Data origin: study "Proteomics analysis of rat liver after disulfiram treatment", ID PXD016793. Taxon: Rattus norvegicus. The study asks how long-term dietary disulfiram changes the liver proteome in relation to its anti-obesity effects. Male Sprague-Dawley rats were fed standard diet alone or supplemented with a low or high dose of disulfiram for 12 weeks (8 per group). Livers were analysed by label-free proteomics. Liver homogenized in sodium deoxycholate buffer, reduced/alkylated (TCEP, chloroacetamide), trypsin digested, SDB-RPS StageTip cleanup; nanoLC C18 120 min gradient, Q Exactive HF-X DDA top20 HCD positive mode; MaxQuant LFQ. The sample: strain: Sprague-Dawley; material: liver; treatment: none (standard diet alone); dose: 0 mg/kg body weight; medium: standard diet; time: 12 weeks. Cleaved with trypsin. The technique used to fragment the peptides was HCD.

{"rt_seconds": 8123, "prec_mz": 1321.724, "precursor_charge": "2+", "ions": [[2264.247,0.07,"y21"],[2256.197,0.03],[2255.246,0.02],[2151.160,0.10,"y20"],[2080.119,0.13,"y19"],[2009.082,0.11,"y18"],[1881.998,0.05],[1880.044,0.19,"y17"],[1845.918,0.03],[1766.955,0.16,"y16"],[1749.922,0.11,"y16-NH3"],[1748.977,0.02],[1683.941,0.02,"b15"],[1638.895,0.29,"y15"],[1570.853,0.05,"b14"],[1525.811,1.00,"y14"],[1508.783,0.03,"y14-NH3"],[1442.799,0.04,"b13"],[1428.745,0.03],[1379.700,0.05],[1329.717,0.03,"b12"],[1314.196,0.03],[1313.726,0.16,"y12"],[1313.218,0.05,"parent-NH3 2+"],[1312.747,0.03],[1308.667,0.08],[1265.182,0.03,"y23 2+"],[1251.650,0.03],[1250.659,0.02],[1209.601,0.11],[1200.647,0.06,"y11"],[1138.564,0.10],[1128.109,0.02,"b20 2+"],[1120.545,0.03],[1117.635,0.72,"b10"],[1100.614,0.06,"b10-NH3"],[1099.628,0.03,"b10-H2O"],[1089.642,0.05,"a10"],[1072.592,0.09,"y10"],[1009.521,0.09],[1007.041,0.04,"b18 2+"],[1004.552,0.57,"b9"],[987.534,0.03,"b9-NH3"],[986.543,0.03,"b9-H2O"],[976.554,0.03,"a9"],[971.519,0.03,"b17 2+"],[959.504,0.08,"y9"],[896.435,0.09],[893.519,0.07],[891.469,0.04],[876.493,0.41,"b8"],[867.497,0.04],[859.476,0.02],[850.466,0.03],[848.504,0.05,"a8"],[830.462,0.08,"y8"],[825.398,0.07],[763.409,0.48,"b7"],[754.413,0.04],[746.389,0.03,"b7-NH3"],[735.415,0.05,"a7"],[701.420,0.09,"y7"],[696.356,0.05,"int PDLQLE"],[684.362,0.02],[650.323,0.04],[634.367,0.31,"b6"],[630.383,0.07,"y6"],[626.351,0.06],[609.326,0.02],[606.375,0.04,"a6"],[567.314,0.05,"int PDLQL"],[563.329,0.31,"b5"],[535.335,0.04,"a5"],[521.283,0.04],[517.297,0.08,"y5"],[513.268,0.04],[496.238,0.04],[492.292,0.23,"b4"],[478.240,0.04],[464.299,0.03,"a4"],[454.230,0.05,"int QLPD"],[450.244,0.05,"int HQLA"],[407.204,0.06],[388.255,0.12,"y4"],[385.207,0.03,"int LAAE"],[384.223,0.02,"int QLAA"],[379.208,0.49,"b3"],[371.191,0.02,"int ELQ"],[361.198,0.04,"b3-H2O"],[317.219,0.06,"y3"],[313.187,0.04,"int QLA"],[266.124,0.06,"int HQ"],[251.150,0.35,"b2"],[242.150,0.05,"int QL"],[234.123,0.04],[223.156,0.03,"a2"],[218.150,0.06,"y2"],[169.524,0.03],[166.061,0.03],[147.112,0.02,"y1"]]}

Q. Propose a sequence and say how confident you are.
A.
1. LHQLAAELQLPDLQLEEALEAVAK 99%

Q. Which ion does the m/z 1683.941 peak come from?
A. Identity of m/z 1683.941: b15 - the first 15 residues (LHQLAAELQLPDLQL), charge 1+.

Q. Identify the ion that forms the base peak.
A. The ion y14 gives the peak at m/z 1525.811; it corresponds to the last 14 residues (PDLQLEEALEAVAK), charge 1+.

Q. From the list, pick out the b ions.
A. b2, b3, b4, b5, b6, b7, b8, b9, b10, b12, b13, b14, b15, b17, b18 and b20.

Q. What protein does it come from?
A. Glycerate kinase (Glyctk, Q0VGK3), residues 374 to 397.